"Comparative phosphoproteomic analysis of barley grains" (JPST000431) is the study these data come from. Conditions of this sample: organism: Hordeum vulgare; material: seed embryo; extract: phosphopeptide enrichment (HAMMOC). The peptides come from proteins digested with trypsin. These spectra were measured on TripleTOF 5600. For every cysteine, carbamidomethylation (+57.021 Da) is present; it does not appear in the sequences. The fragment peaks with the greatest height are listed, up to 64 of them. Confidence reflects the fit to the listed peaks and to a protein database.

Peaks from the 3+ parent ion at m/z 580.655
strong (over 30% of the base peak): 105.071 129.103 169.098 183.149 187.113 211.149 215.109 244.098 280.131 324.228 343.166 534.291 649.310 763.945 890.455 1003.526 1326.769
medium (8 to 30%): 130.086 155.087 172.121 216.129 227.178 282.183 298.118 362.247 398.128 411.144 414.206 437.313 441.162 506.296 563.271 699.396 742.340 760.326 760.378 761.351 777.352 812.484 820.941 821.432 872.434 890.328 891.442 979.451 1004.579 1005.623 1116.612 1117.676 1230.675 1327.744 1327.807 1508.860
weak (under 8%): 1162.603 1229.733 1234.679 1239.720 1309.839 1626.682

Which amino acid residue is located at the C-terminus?
K, lysine.

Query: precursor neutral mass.
1738.943 Da [(m/z − 1.00728) × 3].

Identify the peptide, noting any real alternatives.
VDQAPLILIQDGDSKK (0.99)

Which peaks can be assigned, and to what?
534.291 [y5]; 649.310 [y6]; 890.455 [y8]; 1003.526 [y9]; 1116.612 [y10]; 1229.733 [y11]; 1326.769 [y12]; 699.396 [y13^2]; 820.941 [y15^2]; 343.166 [b3]; 414.206 [b4]; 129.103 [y1-H2O]; 130.086 [y1-NH3]; 872.434 [y8-H2O]; 1508.860 [y14-NH3]; 324.228 [int. PLI]; 437.313 [int. PLIL]

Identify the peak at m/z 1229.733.
The peak at m/z 1229.733 belongs to y11, i.e. the last 11 residues (LILIQDGDSKK), charge 1+.